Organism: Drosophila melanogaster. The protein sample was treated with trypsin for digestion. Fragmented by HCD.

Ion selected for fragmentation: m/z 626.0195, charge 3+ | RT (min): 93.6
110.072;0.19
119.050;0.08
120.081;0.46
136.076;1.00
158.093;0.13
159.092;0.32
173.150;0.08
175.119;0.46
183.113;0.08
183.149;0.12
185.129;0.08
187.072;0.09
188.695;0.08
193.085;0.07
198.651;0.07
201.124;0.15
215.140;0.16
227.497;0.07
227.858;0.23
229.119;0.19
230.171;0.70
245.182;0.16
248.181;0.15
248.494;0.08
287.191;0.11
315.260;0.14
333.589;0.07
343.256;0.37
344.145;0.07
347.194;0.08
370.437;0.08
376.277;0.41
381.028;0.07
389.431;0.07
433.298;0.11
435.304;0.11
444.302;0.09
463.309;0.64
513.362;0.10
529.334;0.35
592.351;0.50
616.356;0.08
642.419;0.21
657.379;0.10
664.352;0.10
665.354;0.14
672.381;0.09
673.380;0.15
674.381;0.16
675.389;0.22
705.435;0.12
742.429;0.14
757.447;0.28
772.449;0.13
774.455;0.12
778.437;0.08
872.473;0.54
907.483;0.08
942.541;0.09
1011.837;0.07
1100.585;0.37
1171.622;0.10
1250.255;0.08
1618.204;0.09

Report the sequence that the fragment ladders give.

The precursor, m/z 626.0195 with charge state 3+, has neutral mass 1875.037 Da.

y ladder (C-terminus first), start = water + proton (19.018):
y1 376.277: +357.259 = K(+229.16)
y2 463.309: +87.032 = S
y3 592.351: +129.042 = E
y4 705.435: +113.084 = L/I
Step from the last y ion to MH+: 1170.61 = an unassigned stretch

b series, read from the N-terminus, starting from a proton (1.007):
b1 343.256: +342.249 = L/I with the terminal +229.16
b2 529.334: +186.078 = W
b3 642.419: +113.085 = L/I
b4 757.447: +115.028 = D
b5 872.473: +115.026 = D
b7 1100.585: +228.112 = a mass that would fit D + L/I, or E + V, or M + P
b8 1171.622: +71.037 = A

These singly charged ions give only part of the sequence: (tmt)-LWLDD<228.112>ALESK(tmt). Each L may be isoleucine.

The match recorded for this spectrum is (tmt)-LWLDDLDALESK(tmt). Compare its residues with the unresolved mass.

228.112: LD, 228.111 by calculation
Its calculated mass is 1875.040 Da, and the precursor gives 1875.037.

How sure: 0.99
Ion assignments: 376.277: y1, 463.309: y2, 592.351: y3, 705.435: y4, 343.256: b1, 529.334: b2, 642.419: b3, 757.447: b4, 872.473: b5, 1100.585: b7, 1171.622: b8, 665.354: y10-H2O²⁺, 315.260: a1, 344.145: internal LDD, 159.092: immonium W, 230.171: cleaved tag